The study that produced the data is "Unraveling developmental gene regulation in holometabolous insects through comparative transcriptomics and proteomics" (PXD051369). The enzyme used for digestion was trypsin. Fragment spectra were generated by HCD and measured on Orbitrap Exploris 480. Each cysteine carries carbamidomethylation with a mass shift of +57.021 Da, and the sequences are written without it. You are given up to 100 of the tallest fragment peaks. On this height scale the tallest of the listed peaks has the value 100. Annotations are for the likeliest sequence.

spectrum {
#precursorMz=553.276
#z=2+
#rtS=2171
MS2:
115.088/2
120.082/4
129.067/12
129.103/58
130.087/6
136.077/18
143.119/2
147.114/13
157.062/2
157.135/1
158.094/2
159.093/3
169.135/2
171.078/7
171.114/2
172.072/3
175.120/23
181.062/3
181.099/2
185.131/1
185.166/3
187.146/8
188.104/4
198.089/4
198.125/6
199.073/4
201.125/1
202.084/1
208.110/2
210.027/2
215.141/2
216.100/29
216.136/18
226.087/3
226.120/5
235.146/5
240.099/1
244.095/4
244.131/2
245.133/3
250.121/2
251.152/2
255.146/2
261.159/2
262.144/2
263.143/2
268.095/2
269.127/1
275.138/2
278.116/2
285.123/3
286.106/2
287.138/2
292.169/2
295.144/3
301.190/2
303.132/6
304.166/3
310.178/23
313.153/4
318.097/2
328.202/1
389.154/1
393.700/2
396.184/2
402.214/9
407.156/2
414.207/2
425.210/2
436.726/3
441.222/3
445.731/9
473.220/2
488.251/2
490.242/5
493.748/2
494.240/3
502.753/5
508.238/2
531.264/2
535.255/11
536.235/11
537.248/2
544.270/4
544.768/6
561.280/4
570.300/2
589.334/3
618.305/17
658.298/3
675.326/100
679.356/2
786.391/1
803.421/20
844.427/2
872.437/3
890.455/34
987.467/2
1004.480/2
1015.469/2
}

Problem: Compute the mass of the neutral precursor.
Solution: 1104.537 Da = 2 × (m/z − 1.00728).

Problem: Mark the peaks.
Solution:
internal-GA	129.067
y1-NH3	158.094
imm. W	159.093
y1	175.120
a2	188.104
b2-H2O	198.089
internal-SK-H2O	198.125
b2-NH3	199.073
internal-NS	202.084
b2	216.100
internal-SK	216.136
a3	275.138
b3-H2O	285.123
b3-NH3	286.106
y2-NH3	287.138
b3	303.132
y2	304.166
y7-NH3 2+	393.700
y7 2+	402.214
y8-H2O 2+	436.726
y8 2+	445.731
y3-NH3	473.220
b5	488.251
y3	490.242
y9-H2O 2+	493.748
y9-NH3 2+	494.240
y9 2+	502.753
prec-H2O 2+	544.270
prec-NH3 2+	544.768
y4	561.280
y5	618.305
y6-NH3	658.298
y6	675.326
y7-NH3	786.391
y7	803.421
y8-H2O	872.437
y8	890.455
y9-NH3	987.467

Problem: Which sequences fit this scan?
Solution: TNSKGGAWER
Estimated confidence: 0.99
Other possibilities: none in contention

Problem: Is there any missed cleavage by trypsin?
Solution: 1 left uncut: after K4.